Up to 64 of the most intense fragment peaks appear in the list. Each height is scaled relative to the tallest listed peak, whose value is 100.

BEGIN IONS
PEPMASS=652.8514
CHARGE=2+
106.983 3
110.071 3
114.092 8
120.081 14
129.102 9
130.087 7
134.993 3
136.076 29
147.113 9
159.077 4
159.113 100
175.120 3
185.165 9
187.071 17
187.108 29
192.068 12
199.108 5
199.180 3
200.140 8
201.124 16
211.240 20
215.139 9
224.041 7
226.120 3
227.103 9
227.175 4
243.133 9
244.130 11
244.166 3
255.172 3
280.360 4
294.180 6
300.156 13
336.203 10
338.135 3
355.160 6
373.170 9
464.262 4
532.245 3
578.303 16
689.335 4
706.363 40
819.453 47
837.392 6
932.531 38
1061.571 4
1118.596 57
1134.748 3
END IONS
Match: SVGELLQNQFR[Methyl] (prob. 0.75)
Measured neutral mass: 1303.688 Da
Identified fragments: a2 at 159.113 | y9 at 1118.596 | y6 at 819.453 | y5 at 706.363 | y7 at 932.531 | b2 at 187.108 | GE internal at 187.071 | y4 at 578.303 | immonium F at 120.081 | GEL internal at 300.156 | b3 at 244.130 | y2 at 336.203 | b4 at 373.170 | EL-CO internal at 215.139 | EL internal at 243.133 | b4-H2O at 355.160 | GE-CO internal at 159.077 | y8 at 1061.571 | y5-NH3 at 689.335 | y3 at 464.262 | LL internal at 227.175 | LL-CO internal at 199.180 | b3-H2O at 226.120

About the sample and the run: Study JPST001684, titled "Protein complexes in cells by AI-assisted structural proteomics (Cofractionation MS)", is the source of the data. In terms of species, the sample is from Bacillus subtilis subsp. subtilis str. 168. Experimental condition: strain: 168. enzyme=trypsin. Instrument of acquisition: Q Exactive.